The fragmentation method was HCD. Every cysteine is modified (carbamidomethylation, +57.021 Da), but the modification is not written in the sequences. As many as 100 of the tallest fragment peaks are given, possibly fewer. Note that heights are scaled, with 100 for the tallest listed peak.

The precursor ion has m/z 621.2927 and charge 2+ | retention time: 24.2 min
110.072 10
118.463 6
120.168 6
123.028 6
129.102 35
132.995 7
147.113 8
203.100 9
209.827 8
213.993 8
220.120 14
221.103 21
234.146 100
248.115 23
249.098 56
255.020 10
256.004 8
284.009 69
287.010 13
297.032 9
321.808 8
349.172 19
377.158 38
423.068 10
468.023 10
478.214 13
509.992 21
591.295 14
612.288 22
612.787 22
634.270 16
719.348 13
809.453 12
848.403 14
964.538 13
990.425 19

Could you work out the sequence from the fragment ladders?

The precursor m/z of 621.2927 at charge 2+ translates to a neutral mass of 1240.571 Da.

Reading the y ions from the C-terminus, with water plus a proton (19.018) as the start:
y1 147.113: +128.095 = K
y2 234.146: +87.033 = S
y3 349.172: +115.026 = D
y4 478.214: +129.042 = E
y5 591.295: +113.081 = L/I
y6 719.348: +128.053 = Q
y7 848.403: +129.055 = E
Intact peptide (MH+) less the final y ion: 393.18 = a stretch of undetermined residues

Reading, N- to C-terminus: [393.18]EQLEDSK (unresolved stretches are given as masses). Any L could be I.

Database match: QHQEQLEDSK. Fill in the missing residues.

QHQ weighs 393.176, for the gap of 393.18.
Total: 1240.568 Da calculated, 1240.571 Da from the precursor.

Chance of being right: 0.99
Annotated peaks:
mz,ion
110.072,immonium H
129.102,y1-H2O
147.113,y1
234.146,y2
248.115,b2-H2O
249.098,b2-NH3
349.172,y3
377.158,b3-NH3
478.214,y4
591.295,y5
612.288,precursor-H2O++
612.787,precursor-NH3++
634.270,b5-NH3
719.348,y6
848.403,y7
990.425,b8-H2O